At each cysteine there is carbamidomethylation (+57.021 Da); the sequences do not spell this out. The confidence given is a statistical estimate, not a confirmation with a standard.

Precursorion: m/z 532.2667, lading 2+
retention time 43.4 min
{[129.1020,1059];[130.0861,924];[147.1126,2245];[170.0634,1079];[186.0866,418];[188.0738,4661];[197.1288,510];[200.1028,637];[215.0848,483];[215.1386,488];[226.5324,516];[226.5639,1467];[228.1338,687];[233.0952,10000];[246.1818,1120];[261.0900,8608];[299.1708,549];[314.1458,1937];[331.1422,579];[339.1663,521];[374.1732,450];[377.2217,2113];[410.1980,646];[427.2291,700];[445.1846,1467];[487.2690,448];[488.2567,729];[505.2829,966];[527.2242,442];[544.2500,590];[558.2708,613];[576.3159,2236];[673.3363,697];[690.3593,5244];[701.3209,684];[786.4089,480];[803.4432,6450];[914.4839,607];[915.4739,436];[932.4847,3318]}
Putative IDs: {"MEINAQMVK": 0.99}
Formula: C44H78N12O14S2
Monoisotopic mass: 1062.5202 Da
Precursor mass error: -1.3 ppm
Intensity explained: 81%
Backbone bonds with an ion: 8 of 8
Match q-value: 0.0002
Source protein: Elongation factor Ts (tsf, H9UB54)
Protein positions: 1-9
Species: Fervidobacterium pennivorans
Measured neutral mass: 1062.519 Da
Order taken from the database: none
Peak labels:
129.1020	y1-H2O
130.0861	y1-NH3
147.1126	y1
186.0866	int(NA)
200.1028	int(AQ)
228.1338	int(IN)
233.0952	a2
246.1818	y2
261.0900	b2
299.1708	int(INA)
314.1458	int(NAQ)
331.1422	int(AQM)
374.1732	b3
377.2217	y3
427.2291	int(INAQ)
445.1846	int(NAQM)
487.2690	y4-H2O
488.2567	y4-NH3
505.2829	y4
576.3159	y5
673.3363	y6-NH3
690.3593	y6
786.4089	y7-NH3
803.4432	y7
914.4839	y8-H2O
932.4847	y8

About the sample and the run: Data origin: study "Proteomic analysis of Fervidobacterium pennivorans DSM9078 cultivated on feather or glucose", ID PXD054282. The sample was prepared from Fervidobacterium pennivorans DSM 9078. Conditions of this sample: strain: DSM 9078; genome: CP003260. Digestion enzyme: trypsin. Acquisition was done on Orbitrap Exploris 480.